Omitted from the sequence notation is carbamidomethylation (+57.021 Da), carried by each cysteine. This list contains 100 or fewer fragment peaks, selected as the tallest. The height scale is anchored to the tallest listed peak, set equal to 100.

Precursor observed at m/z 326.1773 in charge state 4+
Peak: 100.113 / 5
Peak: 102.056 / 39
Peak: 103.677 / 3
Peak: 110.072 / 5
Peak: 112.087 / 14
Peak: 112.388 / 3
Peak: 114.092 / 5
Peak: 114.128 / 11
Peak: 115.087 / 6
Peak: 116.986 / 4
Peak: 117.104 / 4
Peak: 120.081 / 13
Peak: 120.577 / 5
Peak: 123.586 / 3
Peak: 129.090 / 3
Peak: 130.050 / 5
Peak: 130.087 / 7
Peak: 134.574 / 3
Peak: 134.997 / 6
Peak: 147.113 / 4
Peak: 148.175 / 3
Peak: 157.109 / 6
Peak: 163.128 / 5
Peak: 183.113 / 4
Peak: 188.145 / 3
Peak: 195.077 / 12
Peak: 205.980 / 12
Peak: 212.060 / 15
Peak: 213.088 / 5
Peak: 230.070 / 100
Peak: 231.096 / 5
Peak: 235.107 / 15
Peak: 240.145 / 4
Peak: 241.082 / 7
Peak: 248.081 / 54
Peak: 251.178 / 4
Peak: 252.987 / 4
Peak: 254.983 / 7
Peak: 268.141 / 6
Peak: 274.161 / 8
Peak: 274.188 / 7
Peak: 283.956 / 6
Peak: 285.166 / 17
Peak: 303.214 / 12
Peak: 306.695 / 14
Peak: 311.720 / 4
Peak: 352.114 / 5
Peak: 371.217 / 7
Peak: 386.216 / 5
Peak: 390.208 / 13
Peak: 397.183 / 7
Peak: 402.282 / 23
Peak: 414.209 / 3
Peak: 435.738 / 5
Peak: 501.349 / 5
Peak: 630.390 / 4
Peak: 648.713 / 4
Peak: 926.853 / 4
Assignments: 147.113 (y1); 303.214 (y2); 402.282 (y3); 501.349 (y4); 251.178 (y4(2+)); 630.390 (y5); 285.166 (b2); 414.209 (b3); 130.087 (y1-NH3); 306.695 (y5-H2O(2+)); 371.217 (y6-H2O(2+)); 435.738 (y7-H2O(2+)); 268.141 (b2-NH3); 134.574 (b2-NH3(2+)); 397.183 (b3-NH3); 386.216 (a3); 102.056 (immonium E); 112.087 (immonium R-NH3)
First choice: RQEEEEVVRK
Reliability: 99%
Calculated monoisotopic mass: 1300.6735 Da
Precursor mass error: +5.0 ppm
Matched intensity: 31%
Residues the ladder does not order: R1-Q2

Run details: In terms of species, the sample is from Homo sapiens. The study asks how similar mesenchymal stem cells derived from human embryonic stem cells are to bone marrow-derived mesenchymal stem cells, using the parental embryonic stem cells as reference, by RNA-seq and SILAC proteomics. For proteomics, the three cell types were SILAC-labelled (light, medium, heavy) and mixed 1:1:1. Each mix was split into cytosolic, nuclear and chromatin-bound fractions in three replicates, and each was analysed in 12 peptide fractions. Experimental condition: material: cultured cells; method: SILAC triplex (light, medium, heavy), Q Exactive HCD DDA; mixed cell types: embryonic stem cells, embryonic stem cell-derived MSC, bone marrow-derived MSC; extract: chromatin-bound protein fraction; fraction: 3. The proteins were cleaved with trypsin. The data were collected using HCD fragmentation.